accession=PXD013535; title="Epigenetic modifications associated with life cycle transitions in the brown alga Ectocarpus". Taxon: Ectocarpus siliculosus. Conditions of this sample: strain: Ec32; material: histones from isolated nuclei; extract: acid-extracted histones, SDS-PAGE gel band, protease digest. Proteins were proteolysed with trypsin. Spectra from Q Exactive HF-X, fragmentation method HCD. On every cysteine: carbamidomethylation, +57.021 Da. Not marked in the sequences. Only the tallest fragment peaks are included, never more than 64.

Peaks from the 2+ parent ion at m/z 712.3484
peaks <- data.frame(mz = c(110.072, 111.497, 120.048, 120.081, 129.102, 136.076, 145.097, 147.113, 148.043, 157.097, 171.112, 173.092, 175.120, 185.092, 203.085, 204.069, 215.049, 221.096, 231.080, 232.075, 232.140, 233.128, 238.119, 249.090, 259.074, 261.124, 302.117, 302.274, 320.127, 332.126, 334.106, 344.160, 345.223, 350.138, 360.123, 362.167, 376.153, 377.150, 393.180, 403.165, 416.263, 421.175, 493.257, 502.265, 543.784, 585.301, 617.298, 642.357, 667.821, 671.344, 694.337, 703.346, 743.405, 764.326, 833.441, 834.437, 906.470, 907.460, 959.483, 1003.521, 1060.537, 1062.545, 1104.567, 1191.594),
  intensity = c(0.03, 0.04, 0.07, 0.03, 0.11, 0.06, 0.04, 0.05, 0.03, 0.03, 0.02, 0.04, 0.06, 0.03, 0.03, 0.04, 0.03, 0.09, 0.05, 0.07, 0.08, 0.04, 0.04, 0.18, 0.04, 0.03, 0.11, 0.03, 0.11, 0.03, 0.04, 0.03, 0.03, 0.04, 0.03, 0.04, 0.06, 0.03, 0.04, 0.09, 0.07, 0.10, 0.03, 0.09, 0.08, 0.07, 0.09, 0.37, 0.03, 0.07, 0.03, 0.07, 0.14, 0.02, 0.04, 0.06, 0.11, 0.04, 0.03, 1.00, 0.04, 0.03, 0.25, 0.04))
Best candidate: ATM[Oxidation]TPYTPEALGR
Confidence: secure, 99%
Mods: oxidation on M3
Matched intensity: 73%
Source protein: Alkaline phosphatase (Esi_0016_0048, D7FLI4)
Location: 327-339
Precursor neutral mass: 1422.682 Da
Ions assigned: y1 175.120, y2 232.140, y3 345.223, y4 416.263, y6 642.357, y7 743.405, y8 906.470, y9 1003.521, y9++ 502.265, y10 1104.567, b2 173.092, b3 320.127, b4 421.175, y9-H2O++ 493.257, y10-H2O++ 543.784, y11-H2O++ 617.298, y12-H2O++ 667.821, b3-H2O 302.117, b4-H2O 403.165, b7-H2O 764.326, a2 145.097, a4 393.180, p-H2O++ 703.346, internal LG 171.112, internal TM[Oxidation]-CO 221.096, internal TM[Oxidation]-H2O 231.080, internal PY-CO 233.128, internal TM[Oxidation] 249.090, internal PY 261.124, internal TM[Oxidation]T-H2O 332.126, internal TM[Oxidation]T 350.138, imm Y 136.076